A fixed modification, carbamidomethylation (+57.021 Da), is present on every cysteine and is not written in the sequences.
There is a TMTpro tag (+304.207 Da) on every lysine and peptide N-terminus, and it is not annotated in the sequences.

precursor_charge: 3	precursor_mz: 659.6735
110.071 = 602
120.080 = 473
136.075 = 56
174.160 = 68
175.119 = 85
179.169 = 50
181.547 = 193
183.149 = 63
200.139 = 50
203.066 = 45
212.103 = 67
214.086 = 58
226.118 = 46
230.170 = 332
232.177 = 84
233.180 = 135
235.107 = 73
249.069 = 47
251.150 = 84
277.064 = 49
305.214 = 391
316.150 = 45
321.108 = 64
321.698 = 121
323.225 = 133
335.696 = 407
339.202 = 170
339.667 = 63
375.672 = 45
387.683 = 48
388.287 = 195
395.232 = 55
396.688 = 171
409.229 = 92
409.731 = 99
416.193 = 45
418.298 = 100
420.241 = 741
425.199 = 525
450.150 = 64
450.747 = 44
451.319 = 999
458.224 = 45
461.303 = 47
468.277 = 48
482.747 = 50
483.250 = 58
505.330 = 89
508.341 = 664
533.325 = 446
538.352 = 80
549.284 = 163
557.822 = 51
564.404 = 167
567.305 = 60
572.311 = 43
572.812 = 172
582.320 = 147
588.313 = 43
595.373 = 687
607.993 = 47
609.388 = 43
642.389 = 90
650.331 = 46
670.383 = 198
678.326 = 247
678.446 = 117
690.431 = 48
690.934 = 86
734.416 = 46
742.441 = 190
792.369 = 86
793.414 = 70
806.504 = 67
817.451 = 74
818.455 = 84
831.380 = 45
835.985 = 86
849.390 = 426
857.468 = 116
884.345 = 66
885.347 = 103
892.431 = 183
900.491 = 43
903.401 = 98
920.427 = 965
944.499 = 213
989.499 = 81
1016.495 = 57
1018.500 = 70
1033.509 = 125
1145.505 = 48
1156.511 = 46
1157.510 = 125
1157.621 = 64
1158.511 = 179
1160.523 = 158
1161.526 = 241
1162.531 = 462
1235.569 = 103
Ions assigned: 120.080 -> immonium F, 203.066 -> internal-SD, 235.107 -> internal-FS, 305.214 -> intact tag, 316.150 -> internal-ISD, 420.241 -> b1, 451.319 -> y1, 508.341 -> y2, 549.284 -> b2, 595.373 -> y3, 650.331 -> a3, 678.326 -> b3, 742.441 -> y4, 792.369 -> b4, 831.380 -> b5-H2O, 849.390 -> b5, 857.468 -> y5, 892.431 -> a6, 903.401 -> b6-NH3, 920.427 -> b6, 944.499 -> y6, 1033.509 -> b7, 1235.569 -> b9
Interpretation: DEENGAISDFSGK
Match confidence: 99%
Other candidates: none found
Modified residues: only the fixed ones | Formula: C72[13C]14H135N17[15N]4O31 | Precursor mass error: +0.1 ppm | Cleavages seen: 12 of 12 | From protein: Sacsin (Sacs, Q9JLC8) | Position in protein: 430-442

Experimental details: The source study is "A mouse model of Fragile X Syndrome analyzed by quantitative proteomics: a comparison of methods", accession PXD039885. Sampled organism(s): Mus musculus. Protein cleavage by trypsin. Instrument and fragmentation method: Orbitrap Eclipse, HCD.